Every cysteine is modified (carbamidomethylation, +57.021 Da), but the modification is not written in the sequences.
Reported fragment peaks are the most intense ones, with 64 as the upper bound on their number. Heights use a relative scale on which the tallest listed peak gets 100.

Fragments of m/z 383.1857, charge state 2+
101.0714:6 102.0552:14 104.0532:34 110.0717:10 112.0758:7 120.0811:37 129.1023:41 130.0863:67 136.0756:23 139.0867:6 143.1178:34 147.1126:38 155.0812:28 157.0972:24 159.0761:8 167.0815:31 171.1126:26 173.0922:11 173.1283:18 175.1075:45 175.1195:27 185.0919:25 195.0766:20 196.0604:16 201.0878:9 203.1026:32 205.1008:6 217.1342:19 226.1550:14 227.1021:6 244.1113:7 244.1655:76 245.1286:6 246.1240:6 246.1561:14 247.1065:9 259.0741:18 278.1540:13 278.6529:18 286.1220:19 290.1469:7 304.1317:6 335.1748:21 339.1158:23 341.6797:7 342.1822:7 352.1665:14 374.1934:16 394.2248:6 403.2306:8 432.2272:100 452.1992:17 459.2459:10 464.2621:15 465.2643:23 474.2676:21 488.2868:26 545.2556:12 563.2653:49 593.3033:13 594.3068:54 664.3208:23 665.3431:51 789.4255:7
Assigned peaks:
mz,ion
147.11,y1+
278.15,y2+
335.17,y3+
432.23,y4+
563.27,y5+
664.32,y6+
203.10,b2+
129.10,y1-H2O+
130.09,y1-NH3+
185.09,b2-H2O+
175.11,a2+
286.12,internal MPG
104.05,immonium M
Assignment: TTMPGMK
P(correct): 99%
Other possibilities: none in contention
Mods: none | Elemental formula: C31H56N8O10S2 | Cleavages seen: 6 of 6 | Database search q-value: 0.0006 | Species: Mus musculus | Residues whose order the peaks leave open: none

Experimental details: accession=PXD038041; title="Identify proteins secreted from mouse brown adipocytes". Sample source (organism): Mus musculus. The study looked for proteins secreted by brown adipocytes that could drive browning of white fat. Serum-free conditioned medium from differentiated immortalized mouse brown adipocytes was concentrated and profiled by gel-based LC-MS/MS proteomics to catalogue secreted proteins. Proteins were proteolysed with trypsin. Source instrument: Q Exactive.